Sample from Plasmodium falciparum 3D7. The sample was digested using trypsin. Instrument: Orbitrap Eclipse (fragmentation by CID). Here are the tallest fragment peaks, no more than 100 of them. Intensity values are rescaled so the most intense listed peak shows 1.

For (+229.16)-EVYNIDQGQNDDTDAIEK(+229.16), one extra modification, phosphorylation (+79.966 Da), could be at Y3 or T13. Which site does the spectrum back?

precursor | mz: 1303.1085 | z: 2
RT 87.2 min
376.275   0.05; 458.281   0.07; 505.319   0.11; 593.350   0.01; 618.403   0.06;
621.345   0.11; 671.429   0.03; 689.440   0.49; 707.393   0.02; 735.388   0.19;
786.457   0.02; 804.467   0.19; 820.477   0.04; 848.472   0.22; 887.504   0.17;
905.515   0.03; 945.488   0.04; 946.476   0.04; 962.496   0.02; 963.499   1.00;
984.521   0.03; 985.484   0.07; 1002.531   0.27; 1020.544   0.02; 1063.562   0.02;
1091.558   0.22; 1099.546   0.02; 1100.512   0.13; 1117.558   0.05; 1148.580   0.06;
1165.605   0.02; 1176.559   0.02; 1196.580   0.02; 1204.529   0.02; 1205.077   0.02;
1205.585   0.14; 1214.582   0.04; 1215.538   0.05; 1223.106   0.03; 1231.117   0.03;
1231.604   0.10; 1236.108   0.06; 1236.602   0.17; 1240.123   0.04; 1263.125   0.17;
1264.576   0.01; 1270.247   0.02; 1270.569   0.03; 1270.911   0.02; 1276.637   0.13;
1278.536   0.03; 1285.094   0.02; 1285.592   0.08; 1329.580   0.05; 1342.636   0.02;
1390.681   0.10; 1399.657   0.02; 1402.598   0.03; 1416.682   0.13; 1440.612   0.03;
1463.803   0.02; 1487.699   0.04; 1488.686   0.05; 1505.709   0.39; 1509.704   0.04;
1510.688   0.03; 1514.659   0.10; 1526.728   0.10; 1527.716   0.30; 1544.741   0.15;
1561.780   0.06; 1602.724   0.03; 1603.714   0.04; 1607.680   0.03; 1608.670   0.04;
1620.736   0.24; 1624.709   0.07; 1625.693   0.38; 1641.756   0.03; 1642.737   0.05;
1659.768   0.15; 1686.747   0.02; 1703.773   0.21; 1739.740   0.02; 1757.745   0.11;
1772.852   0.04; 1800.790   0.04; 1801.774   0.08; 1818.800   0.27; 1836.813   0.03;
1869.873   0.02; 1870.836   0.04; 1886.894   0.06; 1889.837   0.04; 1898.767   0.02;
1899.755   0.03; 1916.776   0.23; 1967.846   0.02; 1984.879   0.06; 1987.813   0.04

The site is T13, and the peptide is written (+229.16)-EVYNIDQGQNDDT(+79.97)DAIEK(+229.16). The site that agrees with b6 at 963.499, b11 at 1505.709 and b12 at 1620.736 is T13 and not Y3.

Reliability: 0.99
Peak assignments: y1 (376.275) | b2 (458.281) | y2 (505.319) | a3 (593.350) | y3 (618.403) | b3 (621.345) | y4-H2O (671.429) | y4 (689.440) | a4 (707.393) | b4 (735.388) | y5-H2O (786.457) | y5 (804.467) | a5 (820.477) | b5 (848.472) | y6-H3PO4 (887.504) | b6-H2O (945.488) | b6-NH3 (946.476) | b6 (963.499) | y6 (985.484) | y7-H3PO4 (1002.531) | a7 (1063.562) | b7 (1091.558) | y7 (1100.512) | y8-H3PO4 (1117.558) | b8 (1148.580) | y8 (1215.538) | y9-H3PO4 (1231.604) | b9 (1276.637) | y9 (1329.580) | b10 (1390.681) | y11-H3PO4 (1416.682) | y10-NH3 (1440.612) | b11-H2O (1487.699) | b11-NH3 (1488.686) | b11 (1505.709) | y11 (1514.659) | y12-H3PO4 (1544.741) | b12-H2O (1602.724) | b12-NH3 (1603.714) | b12 (1620.736) | y12-H2O (1624.709) | y12-NH3 (1625.693) | y13-H3PO4 (1659.768) | b13-H3PO4 (1703.773) | y13-H2O (1739.740) | y13 (1757.745) | y14-H3PO4 (1772.852) | b14-H3PO4 (1818.800) | y14 (1870.836) | y15-H3PO4 (1886.894) | b15-H3PO4 (1889.837) | b14-H2O (1898.767) | b14-NH3 (1899.755) | b14 (1916.776) | y15-NH3 (1967.846) | y15 (1984.879) | b15 (1987.813)